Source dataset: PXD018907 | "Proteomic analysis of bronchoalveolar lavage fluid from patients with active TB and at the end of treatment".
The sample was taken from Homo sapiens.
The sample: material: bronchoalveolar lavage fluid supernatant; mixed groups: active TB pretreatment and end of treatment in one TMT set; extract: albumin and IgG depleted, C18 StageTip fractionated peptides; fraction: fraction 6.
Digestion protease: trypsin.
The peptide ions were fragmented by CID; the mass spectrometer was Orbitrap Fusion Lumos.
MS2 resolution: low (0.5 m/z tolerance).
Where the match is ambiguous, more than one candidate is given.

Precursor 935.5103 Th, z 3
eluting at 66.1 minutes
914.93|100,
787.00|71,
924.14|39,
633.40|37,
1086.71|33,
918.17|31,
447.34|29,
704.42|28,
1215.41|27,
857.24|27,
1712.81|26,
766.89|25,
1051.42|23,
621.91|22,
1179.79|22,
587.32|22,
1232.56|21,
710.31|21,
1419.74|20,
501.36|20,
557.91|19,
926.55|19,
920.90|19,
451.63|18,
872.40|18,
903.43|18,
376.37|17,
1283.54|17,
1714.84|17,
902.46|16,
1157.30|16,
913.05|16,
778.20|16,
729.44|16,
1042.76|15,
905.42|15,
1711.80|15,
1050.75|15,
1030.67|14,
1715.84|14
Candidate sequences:
1. (tmt)-K(tmt)DVTVLQNTDGNNNEAWAK(tmt) (99%)
Modified residues: a TMT 6/10/11-plex tag on the N-terminus, a TMT 6/10/11-plex tag on K1 and a TMT 6/10/11-plex tag on K19; Elemental formula: C113[13C]12H201N30[15N]3O39; Calculated mass: 2803.5073 Da; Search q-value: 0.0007; Cleavage: one end was not made by the enzyme; Order not shown by the fragments: D2-V5, N8-T9, G11-N12, N13-E15
Peaks accounted for:
y1+	376.37
y2+	447.34
b5++	501.36
b6++	557.91
b1+	587.32
b7++	621.91
y3+	633.40
y4+	704.42
b9++	729.44
b10-H2O++	778.20
b10++	787.00
b12++	872.40
y14++ or b4+	902.46
b16++	1086.71
b17++	1179.79
b18++	1215.41
y9+	1232.56